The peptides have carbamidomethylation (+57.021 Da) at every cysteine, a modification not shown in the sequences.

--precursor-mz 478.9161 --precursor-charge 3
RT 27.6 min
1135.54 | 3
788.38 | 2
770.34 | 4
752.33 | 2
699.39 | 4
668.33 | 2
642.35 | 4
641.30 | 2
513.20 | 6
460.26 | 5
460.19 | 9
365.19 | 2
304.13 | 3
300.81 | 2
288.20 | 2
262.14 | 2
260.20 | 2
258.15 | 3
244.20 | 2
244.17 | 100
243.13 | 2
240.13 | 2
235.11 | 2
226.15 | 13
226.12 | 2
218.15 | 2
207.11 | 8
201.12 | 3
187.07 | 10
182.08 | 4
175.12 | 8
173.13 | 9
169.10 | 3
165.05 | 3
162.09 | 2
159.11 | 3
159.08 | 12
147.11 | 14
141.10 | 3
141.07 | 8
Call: VSIESEEKEKEK
Confidence in the match: 0.90
Not ruled out: none found
Elemental formula: C60H103N15O25
Theoretical neutral mass: 1433.7250 Da
Precursor error: +1.1 ppm
Share of listed intensity explained: 10%
Cleavages seen: 3 of 11
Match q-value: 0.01
Protein: Arginyl-tRNA--protein transferase 1 (Ate1, A0A8I6AL43)
Location: 149-160
Precursor neutral mass: 1433.726 Da
Residues whose order the peaks leave open: S2-I3, E4-E11
Assigned peaks: y1 +K 147.11, y9 1135.54, y11++ +SI 668.33, y2-H2O 258.15, b2-H2O 169.10, a2 159.11

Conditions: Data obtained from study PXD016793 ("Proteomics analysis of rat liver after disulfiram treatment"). The sample analysed here came from Rattus norvegicus. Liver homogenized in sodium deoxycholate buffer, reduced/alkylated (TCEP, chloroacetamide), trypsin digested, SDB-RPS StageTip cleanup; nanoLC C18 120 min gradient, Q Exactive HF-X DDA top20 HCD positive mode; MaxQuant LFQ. The sample: strain: Sprague-Dawley; material: liver; treatment: none (standard diet alone); dose: 0 mg/kg body weight; medium: standard diet; time: 12 weeks. The peptides result from digestion with trypsin. Note that fragmentation was by HCD.